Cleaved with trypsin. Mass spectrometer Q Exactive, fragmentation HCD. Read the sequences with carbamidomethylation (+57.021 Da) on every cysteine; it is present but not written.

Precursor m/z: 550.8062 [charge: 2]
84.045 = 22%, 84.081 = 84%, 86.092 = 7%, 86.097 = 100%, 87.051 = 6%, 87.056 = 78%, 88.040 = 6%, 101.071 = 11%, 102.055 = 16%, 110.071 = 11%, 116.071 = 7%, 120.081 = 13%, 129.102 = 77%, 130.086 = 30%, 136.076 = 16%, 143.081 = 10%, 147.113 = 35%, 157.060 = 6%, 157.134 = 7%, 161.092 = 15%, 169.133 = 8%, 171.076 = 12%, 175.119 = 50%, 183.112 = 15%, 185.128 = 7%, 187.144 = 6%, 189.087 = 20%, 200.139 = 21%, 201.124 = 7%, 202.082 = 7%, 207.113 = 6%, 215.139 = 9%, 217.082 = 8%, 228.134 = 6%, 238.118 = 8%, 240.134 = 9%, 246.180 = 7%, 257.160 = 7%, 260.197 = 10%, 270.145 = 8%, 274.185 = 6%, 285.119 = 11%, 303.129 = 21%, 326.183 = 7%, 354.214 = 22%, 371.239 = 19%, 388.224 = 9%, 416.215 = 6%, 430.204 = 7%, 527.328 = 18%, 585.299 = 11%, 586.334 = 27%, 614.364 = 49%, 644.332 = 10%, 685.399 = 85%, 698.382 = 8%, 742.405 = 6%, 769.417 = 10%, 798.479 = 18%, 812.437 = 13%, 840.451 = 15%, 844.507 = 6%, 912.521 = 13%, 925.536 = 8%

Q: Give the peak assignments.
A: 175.119: y(1) +R; 274.185: y(2) +V; 371.239: y(3) +P; 527.328: y(5) +GV; 614.364: y(6) +S; 685.399: y(7) +A; 798.479: y(8) +L; 912.521: y(9) +N; 189.087: b(2) +TS; 303.129: b(3) +N; 416.215: b(4) +L; 257.160: y(2)-NH3; 354.214: y(3)-NH3; 171.076: b(2)-H2O; 285.119: b(3)-H2O; 161.092: a(2); 86.097: imm. L/I; 87.056: imm. N

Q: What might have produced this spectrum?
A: TSNLASGVPVR
How sure: 0.99

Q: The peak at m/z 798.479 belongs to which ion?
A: The ion observed at m/z 798.479 is y(8). It represents the last 8 residues (LASGVPVR), charge 1+.

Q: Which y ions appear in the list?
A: y1, y2, y3, y5, y6, y7, y8 and y9.

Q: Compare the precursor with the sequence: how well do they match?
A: Theory gives m/z 550.8066; the error is then -0.7 ppm.

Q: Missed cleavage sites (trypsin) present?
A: Zero missed sites.